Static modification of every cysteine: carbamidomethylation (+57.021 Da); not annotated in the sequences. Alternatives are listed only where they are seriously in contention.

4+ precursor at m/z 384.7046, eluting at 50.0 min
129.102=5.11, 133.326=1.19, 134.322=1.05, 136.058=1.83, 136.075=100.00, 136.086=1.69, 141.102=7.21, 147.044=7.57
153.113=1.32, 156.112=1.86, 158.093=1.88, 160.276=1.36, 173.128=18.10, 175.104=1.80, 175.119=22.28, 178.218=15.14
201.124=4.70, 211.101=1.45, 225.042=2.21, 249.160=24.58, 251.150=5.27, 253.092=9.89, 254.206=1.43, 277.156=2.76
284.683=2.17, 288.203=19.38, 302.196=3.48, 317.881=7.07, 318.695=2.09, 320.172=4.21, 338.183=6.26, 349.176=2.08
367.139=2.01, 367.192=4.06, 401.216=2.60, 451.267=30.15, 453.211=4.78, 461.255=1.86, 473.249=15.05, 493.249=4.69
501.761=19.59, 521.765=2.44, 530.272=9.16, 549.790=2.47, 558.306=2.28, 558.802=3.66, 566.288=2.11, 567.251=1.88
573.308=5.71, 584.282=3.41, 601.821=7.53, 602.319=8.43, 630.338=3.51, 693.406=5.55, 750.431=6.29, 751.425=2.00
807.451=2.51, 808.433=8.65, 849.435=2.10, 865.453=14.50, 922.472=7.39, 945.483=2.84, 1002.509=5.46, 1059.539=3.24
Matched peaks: 175.119 = y1; 288.203 = y2; 451.267 = y3; 693.406 = y4; 807.451 = y5; 922.472 = y6; 1059.539 = y7; 530.272 = y7++; 630.338 = y9++; 277.156 = b2; 158.093 = y1-NH3; 521.765 = y7-NH3++; 249.160 = a2; 173.128 = int LS-CO; 201.124 = int LS; 251.150 = int LH; 253.092 = int HD; 320.172 = int SLH-H2O; 338.183 = int SLH; 367.139 = int HDN; 453.211 = int SLHD; 136.075 = Imm-Y
Proposed sequence: YLSLHDNK(gg)YIR, confident, 99%
Monoisotopic mass: 1534.7892 Da; Explained intensity: 60%; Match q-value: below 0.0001; Protein match: WD repeat-containing protein 82 (WDR82, Q6UXN9); Residues: 91-101; Organism: Homo sapiens; Order not shown by the fragments: Y1-L2, S3-L4

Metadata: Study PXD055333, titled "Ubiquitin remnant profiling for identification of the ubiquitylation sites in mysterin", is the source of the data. Species of origin: Homo sapiens. The study maps ubiquitylation sites in the ubiquitin ligase mysterin by ubiquitin remnant (K-ε-GG) profiling. HEK293T cells transiently expressed FLAG-tagged wild-type mysterin or its RING finger, RZ finger, ATPase, or combined mutants, or an empty mock control, each in duplicate. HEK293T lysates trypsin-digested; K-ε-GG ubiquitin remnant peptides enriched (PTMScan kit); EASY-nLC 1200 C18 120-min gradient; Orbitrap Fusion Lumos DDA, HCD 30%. Sample details: strain: HEK293T; material: cells; genotype: mysterin RING finger mutant (H4014N) overexpression; extract: K-ε-GG ubiquitin remnant peptide enrichment. Protease used: trypsin. Setup: Orbitrap Fusion Lumos, HCD.